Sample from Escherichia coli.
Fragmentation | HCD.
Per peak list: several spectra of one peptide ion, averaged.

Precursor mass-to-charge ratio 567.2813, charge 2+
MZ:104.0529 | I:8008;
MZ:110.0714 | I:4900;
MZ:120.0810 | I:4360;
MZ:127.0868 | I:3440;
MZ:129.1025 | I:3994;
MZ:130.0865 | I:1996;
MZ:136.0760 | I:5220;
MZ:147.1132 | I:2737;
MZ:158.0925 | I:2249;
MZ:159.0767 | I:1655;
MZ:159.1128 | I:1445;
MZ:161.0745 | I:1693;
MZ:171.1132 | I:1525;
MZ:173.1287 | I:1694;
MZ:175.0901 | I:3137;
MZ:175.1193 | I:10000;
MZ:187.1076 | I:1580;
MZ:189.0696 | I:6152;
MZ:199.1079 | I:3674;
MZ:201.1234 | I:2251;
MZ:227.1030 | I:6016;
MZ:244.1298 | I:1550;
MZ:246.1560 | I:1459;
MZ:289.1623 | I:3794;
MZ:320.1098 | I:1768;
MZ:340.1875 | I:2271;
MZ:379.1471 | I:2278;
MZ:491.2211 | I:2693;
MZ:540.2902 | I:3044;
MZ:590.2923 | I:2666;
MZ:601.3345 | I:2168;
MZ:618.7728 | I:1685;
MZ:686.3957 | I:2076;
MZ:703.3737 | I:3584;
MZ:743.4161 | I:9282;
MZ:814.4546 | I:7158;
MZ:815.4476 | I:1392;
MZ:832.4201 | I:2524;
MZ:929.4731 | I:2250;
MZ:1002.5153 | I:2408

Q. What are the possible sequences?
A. MGMAGGGVNALR - 99%

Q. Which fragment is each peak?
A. 104.0529: M immonium | 158.0925: y1-NH3 | 161.0745: a2 | 175.1193: y1 | 189.0696: b2 | 320.1098: b3 | 686.3957: y7 | 743.4161: y8 | 814.4546: y9 | 815.4476: y9 M+1 | 1002.5153: y11